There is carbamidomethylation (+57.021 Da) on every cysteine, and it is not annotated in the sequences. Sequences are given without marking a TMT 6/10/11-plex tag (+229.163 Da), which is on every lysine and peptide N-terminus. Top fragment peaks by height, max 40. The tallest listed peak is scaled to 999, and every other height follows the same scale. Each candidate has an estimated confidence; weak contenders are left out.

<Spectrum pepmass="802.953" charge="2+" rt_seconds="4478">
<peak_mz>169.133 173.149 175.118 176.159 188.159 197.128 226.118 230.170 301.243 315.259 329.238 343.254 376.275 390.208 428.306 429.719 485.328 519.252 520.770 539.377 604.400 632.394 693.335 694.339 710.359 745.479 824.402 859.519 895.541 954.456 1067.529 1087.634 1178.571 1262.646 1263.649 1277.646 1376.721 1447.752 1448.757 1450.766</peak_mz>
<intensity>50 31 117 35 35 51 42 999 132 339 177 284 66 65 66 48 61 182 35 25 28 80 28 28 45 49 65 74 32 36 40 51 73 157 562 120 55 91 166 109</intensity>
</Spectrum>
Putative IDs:
1. IPVIENPQYFR | 99%
Formula: C73[13C]4H118N17[15N]O19 | Intensity explained: 44% | Cleavages seen: 5 of 10 | Order not shown by the fragments: P2-V3, I4-E5, P7-F10
Ion assignments:
y1 175.118
y5 710.359
y6 824.402
y10 1262.646
b1 343.254
b3 539.377
b6 895.541
y5-NH3 693.335
a1 315.259
intact tag 230.170

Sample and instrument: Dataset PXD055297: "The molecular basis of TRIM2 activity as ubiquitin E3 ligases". The study covers Homo sapiens and Mus musculus. Experimental condition: method: TMT isobaric labelling, high pH reversed-phase fractionation, nanoLC-MS/MS DDA; fraction: fraction 3. The sample was digested using trypsin. How were the ions fragmented? By HCD.